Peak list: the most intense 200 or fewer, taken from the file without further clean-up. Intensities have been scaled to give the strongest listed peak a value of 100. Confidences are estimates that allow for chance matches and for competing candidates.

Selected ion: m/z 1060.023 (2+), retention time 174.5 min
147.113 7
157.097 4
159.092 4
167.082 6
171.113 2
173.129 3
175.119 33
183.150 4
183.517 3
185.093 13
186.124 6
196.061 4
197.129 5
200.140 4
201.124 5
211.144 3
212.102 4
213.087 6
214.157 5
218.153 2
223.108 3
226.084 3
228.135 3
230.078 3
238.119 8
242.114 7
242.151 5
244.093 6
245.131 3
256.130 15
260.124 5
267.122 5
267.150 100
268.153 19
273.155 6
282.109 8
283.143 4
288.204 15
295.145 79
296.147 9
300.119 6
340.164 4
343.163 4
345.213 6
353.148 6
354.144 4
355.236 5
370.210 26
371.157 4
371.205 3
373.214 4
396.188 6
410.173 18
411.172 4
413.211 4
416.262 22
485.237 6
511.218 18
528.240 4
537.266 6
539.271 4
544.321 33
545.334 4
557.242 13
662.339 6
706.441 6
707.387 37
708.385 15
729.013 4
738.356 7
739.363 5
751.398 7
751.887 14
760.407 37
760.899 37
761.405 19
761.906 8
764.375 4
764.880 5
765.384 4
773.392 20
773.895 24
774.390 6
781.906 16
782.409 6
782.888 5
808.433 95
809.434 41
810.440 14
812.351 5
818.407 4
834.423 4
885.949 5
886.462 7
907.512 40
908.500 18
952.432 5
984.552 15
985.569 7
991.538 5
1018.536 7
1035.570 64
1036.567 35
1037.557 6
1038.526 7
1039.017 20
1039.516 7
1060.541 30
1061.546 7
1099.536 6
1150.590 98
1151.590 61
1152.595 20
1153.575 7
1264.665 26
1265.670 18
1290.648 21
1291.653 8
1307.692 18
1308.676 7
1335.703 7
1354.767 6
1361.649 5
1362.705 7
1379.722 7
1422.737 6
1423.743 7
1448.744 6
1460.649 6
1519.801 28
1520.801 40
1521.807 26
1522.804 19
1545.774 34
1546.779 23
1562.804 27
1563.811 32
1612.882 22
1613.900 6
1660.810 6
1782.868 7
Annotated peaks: internal PS-CO 157.097 | internal PS-H2O 167.082 | internal VT-CO 173.129 | y_1 175.119 | internal PS 185.093 | internal QV-CO 200.140 | internal VT 201.124 | internal DP 213.087 | internal QL-CO 214.157 | internal QV 228.135 | internal PSA-H2O 238.119 | internal QL 242.151 | internal DQ 244.093 | internal PSA 256.130 | a_2 267.150 | a_2+i 268.153 | internal DPS-H2O 282.109 | y_2 288.204 | b_2 295.145 | b_2+i 296.147 | internal DPS 300.119 | internal DQV 343.163 | internal QQL 370.210 | internal DPSA 371.157 | internal FFD 410.173 | y_3 416.262 | b_8²⁺ 485.237 | internal PSAR[+0.9840]D 528.240 | y_4 544.321 | b_4 557.242 | y_5 707.387 | y_5+i 708.385 | y_13-NH3²⁺ 773.392 | y_13-NH3²⁺+i 773.895 | y_13-NH3²⁺+2i 774.390 | y_13²⁺ 781.906 | y_13²⁺+i 782.409 | y_6 808.433 | y_6+i 809.434 | y_6+2i 810.440 | y_7 907.512 | b_8-NH3 952.432 | y_8-NH3 1018.536 | y_8 1035.570 | y_8+i 1036.567 | y_9 1150.590 | y_9+i 1151.590 | y_9+2i 1152.595 | y_10-NH3 1290.648 | y_10-NH3+i 1291.653 | y_10 1307.692 | y_13-NH3 1545.774 | y_13-NH3+i 1546.779 | y_13 1562.804 | y_13+i 1563.811 | y_14-NH3 1660.810
Interpretation: FFFDPSAR[+0.9840]DQVTYQQLR (0.99)
Calculated monoisotopic mass: 2118.0171 Da; Bond coverage: 12 of 16; Species: Homo sapiens

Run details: The sample originates from Homo sapiens. Recorded for this sample: material: colon mucosa biopsy; clinical group: rheumatoid arthritis, gastrointestinal healthy; method: label-free LC-MS/MS, Q Exactive Plus, positive DDA. The protease here was trypsin. Method used for fragmentation: HCD.